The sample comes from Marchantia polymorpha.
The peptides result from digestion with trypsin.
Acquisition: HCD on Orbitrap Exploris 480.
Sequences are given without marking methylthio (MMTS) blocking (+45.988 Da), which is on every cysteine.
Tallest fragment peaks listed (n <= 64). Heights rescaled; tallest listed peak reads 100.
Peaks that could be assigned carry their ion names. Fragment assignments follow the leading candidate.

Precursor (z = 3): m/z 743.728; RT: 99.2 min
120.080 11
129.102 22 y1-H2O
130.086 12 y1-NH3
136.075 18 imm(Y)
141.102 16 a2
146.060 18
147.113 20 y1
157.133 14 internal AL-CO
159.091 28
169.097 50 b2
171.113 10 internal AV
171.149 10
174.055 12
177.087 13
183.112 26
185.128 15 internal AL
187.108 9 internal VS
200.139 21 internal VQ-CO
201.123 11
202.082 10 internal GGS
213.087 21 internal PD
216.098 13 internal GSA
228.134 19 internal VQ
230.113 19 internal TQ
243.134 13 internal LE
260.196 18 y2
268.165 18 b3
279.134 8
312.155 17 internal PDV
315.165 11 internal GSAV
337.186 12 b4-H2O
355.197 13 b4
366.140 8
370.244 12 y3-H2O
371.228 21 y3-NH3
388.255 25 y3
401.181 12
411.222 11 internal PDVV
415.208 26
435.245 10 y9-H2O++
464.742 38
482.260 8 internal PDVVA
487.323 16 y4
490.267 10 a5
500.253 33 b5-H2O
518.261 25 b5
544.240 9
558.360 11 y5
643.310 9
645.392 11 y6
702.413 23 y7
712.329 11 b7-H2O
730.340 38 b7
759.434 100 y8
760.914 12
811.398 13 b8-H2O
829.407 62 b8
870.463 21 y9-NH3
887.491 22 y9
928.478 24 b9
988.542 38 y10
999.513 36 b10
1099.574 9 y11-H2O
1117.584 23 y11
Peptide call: PAVSYPDVVALETQGGSAVQLK
ID confidence: 99%
Next best: none close
Matched intensity: 80%; Source protein: C2H2-type domain-containing protein (AXG93_2294s1380, A0A176WEI8); Location: 182-203; Protein's organism: Marchantia polymorpha